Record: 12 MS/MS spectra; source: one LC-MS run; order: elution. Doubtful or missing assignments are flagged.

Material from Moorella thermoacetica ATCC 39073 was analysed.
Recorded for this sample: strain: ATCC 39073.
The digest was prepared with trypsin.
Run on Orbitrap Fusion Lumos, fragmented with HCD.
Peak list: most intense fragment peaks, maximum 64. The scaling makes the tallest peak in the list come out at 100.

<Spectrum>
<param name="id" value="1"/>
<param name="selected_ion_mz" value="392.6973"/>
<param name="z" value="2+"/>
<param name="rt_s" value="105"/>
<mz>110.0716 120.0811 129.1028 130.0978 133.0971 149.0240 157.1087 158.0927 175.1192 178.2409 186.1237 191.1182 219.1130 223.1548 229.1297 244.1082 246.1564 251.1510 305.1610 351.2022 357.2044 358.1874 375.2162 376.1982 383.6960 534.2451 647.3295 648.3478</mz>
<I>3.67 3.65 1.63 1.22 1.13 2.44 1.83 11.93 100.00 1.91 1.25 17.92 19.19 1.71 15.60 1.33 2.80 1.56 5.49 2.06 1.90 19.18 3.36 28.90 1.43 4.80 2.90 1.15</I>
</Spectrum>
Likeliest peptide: HLAAGC(+57.02)R
How sure: 40%
Lower-ranked matches: none of these (60%)
Ion assignments: y1 at 175.1192 | y5 at 534.2451 | y6 at 647.3295 | b2 at 251.1510 | y1-H2O at 157.1087 | y1-NH3 at 158.0927 | b4-H2O at 375.2162 | a2 at 223.1548 | p-H2O^2+ at 383.6960 | immonium H at 110.0716

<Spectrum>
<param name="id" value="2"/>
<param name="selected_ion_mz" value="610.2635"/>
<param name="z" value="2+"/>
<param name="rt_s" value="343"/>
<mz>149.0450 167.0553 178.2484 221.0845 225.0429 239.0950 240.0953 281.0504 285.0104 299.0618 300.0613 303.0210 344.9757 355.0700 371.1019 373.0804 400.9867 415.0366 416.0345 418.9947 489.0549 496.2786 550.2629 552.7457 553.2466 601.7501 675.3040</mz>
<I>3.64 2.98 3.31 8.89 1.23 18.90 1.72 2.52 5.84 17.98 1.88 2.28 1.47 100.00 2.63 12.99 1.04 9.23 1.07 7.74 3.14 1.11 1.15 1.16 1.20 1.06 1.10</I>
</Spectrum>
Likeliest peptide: DGEDKDQEQR
How sure: 60%
Lower-ranked matches: none of these (40%)
Ion assignments: y5 at 675.3040 | y9^2+ at 552.7457 | p-NH3^2+ at 601.7501 | y9^2+ 13C at 553.2466

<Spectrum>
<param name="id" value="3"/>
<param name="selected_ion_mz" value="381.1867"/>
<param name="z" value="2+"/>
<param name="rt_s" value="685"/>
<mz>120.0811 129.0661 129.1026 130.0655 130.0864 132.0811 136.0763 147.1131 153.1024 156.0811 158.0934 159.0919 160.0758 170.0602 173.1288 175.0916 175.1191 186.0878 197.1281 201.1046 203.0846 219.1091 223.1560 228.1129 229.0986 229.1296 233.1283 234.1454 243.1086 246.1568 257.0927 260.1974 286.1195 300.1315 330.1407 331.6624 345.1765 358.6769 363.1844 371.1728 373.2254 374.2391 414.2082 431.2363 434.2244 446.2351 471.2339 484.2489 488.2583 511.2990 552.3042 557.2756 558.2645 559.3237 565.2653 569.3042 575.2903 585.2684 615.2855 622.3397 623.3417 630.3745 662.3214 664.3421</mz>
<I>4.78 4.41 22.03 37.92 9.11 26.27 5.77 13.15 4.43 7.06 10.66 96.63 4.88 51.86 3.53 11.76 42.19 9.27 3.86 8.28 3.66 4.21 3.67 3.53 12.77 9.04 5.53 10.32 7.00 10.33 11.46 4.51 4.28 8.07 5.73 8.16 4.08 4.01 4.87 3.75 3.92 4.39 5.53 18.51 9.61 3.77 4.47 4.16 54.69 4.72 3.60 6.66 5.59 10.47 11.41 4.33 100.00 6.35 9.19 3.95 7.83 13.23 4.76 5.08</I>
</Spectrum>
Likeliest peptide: WSGGQAR
How sure: 90%
Lower-ranked matches: n/a
Molecular formula: C32H48N12O10 | Calculated mass: 760.3616 Da | Matched intensity: 48% | Bonds covered: 5 of 6
Ion assignments: y1 at 175.1191 | y2 at 246.1568 | y4 at 431.2363 | y5 at 488.2583 | y6 at 575.2903 | y1-NH3 at 158.0934 | y2-NH3 at 229.1296 | y4-NH3 at 414.2082 | y5-NH3 at 471.2339 | y6-H2O at 557.2756 | y6-NH3 at 558.2645 | int GQ at 186.0878 | int GGQ at 243.1086 | int SGGQ at 330.1407 | immonium W at 159.0919

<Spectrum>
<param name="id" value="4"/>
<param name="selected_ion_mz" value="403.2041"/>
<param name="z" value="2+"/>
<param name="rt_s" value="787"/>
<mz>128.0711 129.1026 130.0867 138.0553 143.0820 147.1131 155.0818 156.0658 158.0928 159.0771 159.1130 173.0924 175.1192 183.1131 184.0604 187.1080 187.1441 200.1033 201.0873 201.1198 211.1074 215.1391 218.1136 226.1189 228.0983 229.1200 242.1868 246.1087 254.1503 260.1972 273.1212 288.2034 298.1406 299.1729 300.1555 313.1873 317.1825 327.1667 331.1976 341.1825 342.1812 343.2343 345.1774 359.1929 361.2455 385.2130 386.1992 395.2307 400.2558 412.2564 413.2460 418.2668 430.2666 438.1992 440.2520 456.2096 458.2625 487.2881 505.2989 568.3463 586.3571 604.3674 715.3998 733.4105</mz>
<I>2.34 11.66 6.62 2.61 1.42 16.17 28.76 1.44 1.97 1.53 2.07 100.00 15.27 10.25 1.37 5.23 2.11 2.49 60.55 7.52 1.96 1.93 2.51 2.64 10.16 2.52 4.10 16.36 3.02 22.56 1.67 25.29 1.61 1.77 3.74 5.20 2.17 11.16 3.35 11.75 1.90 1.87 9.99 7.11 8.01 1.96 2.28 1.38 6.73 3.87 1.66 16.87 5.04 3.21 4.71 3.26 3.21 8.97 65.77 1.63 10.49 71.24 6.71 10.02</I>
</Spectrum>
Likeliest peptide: no peptide assigned
Part of the spectrum fits: AEVSGTLK (2+, m/z 402.73): y1 at 147.1131 | b2 at 201.0873 | y2 at 260.1972 | b3 at 300.1555 | y3 at 361.2455 | y4 at 418.2668 | y5 at 505.2989 | y6 at 604.3674 | y7 at 733.4105

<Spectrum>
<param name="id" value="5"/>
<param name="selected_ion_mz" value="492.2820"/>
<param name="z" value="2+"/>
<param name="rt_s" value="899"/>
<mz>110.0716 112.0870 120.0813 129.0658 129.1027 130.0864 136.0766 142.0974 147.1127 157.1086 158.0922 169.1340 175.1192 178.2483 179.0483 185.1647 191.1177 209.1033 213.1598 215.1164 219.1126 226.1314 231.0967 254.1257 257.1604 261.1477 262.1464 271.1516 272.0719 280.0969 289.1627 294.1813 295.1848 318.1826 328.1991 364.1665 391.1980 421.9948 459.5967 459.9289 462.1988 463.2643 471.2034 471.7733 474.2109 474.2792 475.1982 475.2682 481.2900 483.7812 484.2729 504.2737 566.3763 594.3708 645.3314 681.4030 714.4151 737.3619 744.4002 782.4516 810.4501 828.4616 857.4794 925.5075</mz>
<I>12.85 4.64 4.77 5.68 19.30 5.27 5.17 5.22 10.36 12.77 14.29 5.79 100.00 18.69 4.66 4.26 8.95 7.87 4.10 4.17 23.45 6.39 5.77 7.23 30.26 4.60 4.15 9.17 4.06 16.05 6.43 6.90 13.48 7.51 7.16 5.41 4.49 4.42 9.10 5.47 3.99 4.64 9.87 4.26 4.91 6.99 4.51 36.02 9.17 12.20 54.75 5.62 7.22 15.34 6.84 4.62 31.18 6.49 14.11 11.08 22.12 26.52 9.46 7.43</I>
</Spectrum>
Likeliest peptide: not identified
Part of the spectrum fits: RNPIISER (2+, m/z 492.78): y1 at 175.1192 | b2 at 271.1516 | b4 at 481.2900 | y4 at 504.2737 | b5 at 594.3708 | b6 at 681.4030 | y6 at 714.4151 | b7 at 810.4501 | y7 at 828.4616

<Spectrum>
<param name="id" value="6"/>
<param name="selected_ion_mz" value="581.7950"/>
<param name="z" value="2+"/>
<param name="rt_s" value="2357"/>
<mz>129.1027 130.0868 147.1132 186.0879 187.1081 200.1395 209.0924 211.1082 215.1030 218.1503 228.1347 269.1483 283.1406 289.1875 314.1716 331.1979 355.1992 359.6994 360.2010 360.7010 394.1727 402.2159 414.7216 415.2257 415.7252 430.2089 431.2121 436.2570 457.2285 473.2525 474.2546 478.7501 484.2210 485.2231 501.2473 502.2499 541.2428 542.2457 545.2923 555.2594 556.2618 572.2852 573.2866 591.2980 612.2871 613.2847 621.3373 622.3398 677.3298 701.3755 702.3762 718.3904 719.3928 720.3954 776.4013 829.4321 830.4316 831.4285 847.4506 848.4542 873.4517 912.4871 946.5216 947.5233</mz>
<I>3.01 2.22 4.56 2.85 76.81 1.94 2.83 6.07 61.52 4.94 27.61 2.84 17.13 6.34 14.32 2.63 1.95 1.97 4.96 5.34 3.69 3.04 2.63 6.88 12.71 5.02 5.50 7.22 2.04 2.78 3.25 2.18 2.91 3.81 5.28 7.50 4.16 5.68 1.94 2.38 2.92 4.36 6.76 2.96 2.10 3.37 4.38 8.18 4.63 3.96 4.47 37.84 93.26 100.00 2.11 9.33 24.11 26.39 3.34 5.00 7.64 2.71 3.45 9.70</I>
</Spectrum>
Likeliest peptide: TSTPVIEEMR
How sure: 45%
Lower-ranked matches: none of these (55%)
Ion assignments: y5 at 677.3298 | y6 at 776.4013 | y7 at 873.4517 | y8-H2O^2+ at 478.7501 | p-NH3^2+ at 573.2866
Apparently also in the isolation window: DVVQPGQFAAK (2+, m/z 580.31): y1 at 147.1132 | b2 at 215.1030 | y2 at 218.1503 | y3 at 289.1875 | b3 at 314.1716 | y4 at 436.2570 | y6 at 621.3373 | y7 at 718.3904

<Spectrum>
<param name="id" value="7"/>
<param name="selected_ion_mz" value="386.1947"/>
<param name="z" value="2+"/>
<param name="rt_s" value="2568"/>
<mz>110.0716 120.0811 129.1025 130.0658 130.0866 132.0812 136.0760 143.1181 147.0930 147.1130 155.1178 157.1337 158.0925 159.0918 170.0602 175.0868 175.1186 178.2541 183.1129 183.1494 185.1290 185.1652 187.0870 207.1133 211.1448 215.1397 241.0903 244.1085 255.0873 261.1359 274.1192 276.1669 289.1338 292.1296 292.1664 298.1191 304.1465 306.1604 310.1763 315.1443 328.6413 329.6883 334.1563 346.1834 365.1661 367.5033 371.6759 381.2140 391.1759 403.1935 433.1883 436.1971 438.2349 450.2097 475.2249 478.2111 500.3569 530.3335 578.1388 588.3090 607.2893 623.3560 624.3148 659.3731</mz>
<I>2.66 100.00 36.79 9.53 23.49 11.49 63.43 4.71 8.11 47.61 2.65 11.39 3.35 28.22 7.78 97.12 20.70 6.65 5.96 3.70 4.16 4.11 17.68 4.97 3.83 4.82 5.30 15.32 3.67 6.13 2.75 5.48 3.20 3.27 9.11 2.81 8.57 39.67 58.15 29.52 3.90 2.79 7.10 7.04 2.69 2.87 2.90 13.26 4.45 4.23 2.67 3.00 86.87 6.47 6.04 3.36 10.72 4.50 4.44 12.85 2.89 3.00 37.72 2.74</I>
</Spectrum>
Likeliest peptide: no peptide assigned

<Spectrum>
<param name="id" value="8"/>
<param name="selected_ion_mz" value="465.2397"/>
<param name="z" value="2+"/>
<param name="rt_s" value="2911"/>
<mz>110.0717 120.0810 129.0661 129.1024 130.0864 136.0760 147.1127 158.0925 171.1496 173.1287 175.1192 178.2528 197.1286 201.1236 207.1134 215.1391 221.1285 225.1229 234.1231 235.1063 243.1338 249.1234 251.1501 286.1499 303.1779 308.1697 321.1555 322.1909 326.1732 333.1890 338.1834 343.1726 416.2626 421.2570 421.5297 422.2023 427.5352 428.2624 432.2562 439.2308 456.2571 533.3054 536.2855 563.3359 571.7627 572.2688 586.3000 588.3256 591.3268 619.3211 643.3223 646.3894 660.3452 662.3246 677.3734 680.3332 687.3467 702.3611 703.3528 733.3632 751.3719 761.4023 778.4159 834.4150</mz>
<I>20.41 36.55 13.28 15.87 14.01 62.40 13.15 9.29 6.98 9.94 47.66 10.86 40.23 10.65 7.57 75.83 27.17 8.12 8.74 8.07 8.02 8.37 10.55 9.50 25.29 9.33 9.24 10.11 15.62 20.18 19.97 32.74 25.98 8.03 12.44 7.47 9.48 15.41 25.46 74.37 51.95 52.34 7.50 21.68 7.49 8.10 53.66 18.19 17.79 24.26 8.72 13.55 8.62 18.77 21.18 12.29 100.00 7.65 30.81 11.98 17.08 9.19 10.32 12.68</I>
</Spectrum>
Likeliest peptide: EITFTYR
How sure: 90%
Lower-ranked matches: n/a
Molecular formula: C43H64N10O13 | Calculated mass: 928.4654 Da | Matched intensity: 39% | Bonds covered: 5 of 6
Ion assignments: y1 at 175.1192 | y2 at 338.1834 | y3 at 439.2308 | y4 at 586.3000 | y5 at 687.3467 | b2 at 243.1338 | y1-NH3 at 158.0925 | y2-NH3 at 321.1555 | y3-NH3 at 422.2023 | b2-H2O at 225.1229 | b3-H2O at 326.1732 | a2 at 215.1391 | immonium F at 120.0810 | immonium Y at 136.0760

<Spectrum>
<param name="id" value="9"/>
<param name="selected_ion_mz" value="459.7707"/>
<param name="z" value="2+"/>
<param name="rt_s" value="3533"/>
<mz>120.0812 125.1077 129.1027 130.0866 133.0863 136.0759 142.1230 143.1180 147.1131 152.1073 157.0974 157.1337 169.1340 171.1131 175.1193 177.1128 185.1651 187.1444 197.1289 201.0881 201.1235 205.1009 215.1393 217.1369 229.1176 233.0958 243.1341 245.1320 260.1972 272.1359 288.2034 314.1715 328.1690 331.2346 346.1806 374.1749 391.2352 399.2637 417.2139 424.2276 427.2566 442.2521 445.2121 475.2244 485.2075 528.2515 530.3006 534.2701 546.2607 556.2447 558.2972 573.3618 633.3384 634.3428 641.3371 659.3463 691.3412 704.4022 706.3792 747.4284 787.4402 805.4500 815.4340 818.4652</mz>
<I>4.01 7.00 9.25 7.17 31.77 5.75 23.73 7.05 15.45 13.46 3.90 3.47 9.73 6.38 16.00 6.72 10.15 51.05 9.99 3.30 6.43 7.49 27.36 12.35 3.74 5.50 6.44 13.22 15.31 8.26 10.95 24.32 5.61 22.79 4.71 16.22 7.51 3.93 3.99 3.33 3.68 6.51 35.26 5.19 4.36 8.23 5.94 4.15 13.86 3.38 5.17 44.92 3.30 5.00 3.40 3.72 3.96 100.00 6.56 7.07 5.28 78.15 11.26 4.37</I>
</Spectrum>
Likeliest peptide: LTMLEAIK
How sure: 90%
Lower-ranked matches: n/a
Molecular formula: C41H75N9O12S | Calculated mass: 917.5256 Da | Matched intensity: 65% | Bonds covered: 6 of 7
Ion assignments: y1 at 147.1131 | y2 at 260.1972 | y3 at 331.2346 | y5 at 573.3618 | y6 at 704.4022 | y7 at 805.4500 | b2 at 215.1393 | b3 at 346.1806 | b6 at 659.3463 | y1-H2O at 129.1027 | y1-NH3 at 130.0866 | y7-H2O at 787.4402 | b2-H2O at 197.1289 | b3-H2O at 328.1690 | b6-H2O at 641.3371 | a2 at 187.1444 | int EA at 201.0881 | int TM-CO at 205.1009 | int ML-CO at 217.1369 | int TM at 233.0958 | int LE at 243.1341 | int ML at 245.1320 | int LEA at 314.1715 | int MLE at 374.1749 | int LEAI at 427.2566 | int MLEA at 445.2121 | int TMLE at 475.2244

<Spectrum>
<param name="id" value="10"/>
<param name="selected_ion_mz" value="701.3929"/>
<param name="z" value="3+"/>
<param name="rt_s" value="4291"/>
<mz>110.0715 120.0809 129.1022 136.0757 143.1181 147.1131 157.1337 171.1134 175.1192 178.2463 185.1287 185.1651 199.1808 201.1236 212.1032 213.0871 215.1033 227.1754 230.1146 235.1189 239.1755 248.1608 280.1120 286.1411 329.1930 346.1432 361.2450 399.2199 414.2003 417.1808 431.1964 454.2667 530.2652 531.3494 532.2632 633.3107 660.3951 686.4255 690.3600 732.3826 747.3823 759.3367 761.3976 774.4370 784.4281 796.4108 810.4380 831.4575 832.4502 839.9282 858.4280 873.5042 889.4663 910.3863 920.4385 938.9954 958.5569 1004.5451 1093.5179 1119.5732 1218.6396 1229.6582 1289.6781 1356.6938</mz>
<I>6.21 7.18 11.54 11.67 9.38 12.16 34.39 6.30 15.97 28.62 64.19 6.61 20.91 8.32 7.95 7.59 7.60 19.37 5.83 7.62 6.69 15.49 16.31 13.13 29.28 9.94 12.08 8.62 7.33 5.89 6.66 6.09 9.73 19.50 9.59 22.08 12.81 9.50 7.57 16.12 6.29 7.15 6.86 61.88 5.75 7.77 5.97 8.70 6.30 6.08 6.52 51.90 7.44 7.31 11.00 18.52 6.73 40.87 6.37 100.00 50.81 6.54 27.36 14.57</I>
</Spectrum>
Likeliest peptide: LLVVSPHPDDETLGAGGLIAK
How sure: 70%
Lower-ranked matches: none of these (30%)
Ion assignments: y1 at 147.1131 | y8 at 686.4255 | y14 at 1356.6938 | y15^2+ at 747.3823 | b2 at 227.1754 | y1-H2O at 129.1022 | y2-NH3 at 201.1236 | a2 at 199.1808 | immonium H at 110.0715
Apparently also in the isolation window: IAVDMVNEGLITK (2+, m/z 701.89): b2 at 185.1287 | y2 at 248.1608 | y3 at 361.2450 | b5 at 530.2652 | y5 at 531.3494 | y6 at 660.3951 | y7 at 774.4370 | y8 at 873.5042 | y9 at 1004.5451 | y10 at 1119.5732 | y11 at 1218.6396 | y12 at 1289.6781

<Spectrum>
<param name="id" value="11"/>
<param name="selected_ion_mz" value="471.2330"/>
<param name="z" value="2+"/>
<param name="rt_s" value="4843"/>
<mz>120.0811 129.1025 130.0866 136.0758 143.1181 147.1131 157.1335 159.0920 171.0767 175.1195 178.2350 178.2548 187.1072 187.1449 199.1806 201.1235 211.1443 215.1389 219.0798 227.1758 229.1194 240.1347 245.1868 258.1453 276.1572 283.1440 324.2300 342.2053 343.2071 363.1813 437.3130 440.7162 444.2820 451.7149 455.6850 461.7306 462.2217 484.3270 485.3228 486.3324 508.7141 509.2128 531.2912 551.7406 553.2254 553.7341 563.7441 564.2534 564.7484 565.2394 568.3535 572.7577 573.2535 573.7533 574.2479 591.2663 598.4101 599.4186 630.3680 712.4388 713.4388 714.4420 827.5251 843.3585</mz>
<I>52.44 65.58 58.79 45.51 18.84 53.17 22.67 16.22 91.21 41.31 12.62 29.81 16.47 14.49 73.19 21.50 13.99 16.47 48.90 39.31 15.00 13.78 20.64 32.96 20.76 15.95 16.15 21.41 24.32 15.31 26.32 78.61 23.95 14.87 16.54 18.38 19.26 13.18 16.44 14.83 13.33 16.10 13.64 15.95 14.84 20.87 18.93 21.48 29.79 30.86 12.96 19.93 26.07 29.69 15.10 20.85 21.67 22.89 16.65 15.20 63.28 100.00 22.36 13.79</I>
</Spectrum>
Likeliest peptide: no confident match

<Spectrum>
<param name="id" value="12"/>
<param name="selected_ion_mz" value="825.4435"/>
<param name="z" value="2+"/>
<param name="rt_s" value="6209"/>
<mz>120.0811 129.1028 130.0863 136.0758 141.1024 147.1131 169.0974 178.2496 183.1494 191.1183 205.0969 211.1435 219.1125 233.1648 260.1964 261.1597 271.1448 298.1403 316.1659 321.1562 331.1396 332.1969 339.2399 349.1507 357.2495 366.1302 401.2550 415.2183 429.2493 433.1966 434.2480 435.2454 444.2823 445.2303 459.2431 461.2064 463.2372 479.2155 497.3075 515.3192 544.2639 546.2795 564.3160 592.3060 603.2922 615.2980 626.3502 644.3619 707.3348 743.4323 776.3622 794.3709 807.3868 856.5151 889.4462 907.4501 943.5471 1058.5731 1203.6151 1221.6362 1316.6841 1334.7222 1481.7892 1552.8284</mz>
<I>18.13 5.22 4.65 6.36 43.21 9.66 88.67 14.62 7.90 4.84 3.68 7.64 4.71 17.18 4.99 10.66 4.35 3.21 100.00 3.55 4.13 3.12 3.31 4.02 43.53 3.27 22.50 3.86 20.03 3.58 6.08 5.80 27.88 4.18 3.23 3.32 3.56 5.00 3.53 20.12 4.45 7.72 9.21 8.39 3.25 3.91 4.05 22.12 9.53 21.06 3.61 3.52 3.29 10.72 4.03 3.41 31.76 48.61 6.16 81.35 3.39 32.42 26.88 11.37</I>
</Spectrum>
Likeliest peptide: no peptide assigned